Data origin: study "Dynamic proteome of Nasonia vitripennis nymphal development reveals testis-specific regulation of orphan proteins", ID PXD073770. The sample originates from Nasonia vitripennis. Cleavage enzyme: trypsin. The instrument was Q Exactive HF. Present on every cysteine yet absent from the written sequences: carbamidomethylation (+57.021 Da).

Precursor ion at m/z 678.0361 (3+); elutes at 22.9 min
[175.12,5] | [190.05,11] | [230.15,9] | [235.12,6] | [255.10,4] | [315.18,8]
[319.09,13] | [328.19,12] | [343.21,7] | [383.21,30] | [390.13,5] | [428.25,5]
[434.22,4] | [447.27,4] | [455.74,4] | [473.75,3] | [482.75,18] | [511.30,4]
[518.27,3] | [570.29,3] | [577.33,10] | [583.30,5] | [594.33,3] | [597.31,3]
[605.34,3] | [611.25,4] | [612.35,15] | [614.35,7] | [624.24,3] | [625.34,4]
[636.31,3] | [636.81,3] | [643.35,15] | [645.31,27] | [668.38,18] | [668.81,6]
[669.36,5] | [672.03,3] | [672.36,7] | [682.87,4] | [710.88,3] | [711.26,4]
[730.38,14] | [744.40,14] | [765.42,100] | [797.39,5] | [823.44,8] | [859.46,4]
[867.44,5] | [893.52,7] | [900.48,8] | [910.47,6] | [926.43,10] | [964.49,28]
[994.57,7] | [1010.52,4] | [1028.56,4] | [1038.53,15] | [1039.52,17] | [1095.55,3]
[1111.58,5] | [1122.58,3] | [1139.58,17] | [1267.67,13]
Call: TGRPVTPNSQTKPPVEAPR 0.99
Theoretical neutral mass: 2031.0861 Da; Matched intensity: 52%; Bond coverage: 11 of 18; Precursor neutral mass: 2031.086 Da
Ion assignments: y1 175.12, int(TK) 230.15, b3 315.18, y3 343.21, y7^2+ 383.21, y8^2+ 447.27, b9^2+ 455.74, b5 511.30, b11^2+ 570.29, b6-H2O 594.33, b6 612.35, b12-H2O^2+ 625.34, y6 668.38, p-H2O^3+ 672.03, p-NH3^3+ 672.36, b13^2+ 682.87, y13^2+ 710.88, y7 765.42, b8 823.44, y16^2+ 859.46, y8 893.52, b9 910.47, y9 994.57, b10 1038.53, a11 1111.58, b11 1139.58, b12 1267.67